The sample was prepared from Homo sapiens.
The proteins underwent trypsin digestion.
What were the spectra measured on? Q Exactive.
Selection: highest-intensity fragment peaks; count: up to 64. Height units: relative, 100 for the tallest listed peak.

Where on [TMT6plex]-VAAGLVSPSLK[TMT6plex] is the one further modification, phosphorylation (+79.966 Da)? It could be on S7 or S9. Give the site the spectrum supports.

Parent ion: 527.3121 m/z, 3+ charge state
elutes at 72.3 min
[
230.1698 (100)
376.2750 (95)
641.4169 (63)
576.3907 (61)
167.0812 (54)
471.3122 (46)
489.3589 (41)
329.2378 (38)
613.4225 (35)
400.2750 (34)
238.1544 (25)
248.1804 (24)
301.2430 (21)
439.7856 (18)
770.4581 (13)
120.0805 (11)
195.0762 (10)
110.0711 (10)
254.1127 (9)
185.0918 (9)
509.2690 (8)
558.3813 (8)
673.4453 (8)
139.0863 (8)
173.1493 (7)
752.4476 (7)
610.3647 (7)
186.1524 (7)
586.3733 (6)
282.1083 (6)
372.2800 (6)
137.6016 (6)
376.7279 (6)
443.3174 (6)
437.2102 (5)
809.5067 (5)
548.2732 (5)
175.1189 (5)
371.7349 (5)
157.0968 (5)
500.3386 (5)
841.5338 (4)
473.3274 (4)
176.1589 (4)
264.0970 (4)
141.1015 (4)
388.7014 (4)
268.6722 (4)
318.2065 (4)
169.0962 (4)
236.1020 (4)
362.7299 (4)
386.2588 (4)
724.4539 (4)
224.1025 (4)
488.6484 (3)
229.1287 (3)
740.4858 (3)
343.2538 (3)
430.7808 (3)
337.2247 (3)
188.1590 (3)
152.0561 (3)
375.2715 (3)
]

Supporting ion data: y4++ at 337.2247, y3 at 576.3907 and y4 at 673.4453. Fit: S7, not S9. The modification is placed on S7, which gives [TMT6plex]-VAAGLVS[Phospho]PSLK[TMT6plex].

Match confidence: near certain, 99%
Annotated peaks:
m/z 157.0968: internal PS-CO
m/z 167.0812: internal PS-H2O
m/z 185.0918: internal PS
m/z 230.1698: cleaved tag
m/z 301.2430: a1
m/z 329.2378: b1
m/z 337.2247: y4++
m/z 371.7349: y5-H3PO4++
m/z 372.2800: a2
m/z 376.2750: y1
m/z 400.2750: b2
m/z 443.3174: a3
m/z 471.3122: b3
m/z 489.3589: y2
m/z 558.3813: y3-H2O
m/z 576.3907: y3
m/z 613.4225: a5
m/z 641.4169: b5
m/z 673.4453: y4
m/z 740.4858: b6
m/z 809.5067: b7-H3PO4
m/z 841.5338: y6-H3PO4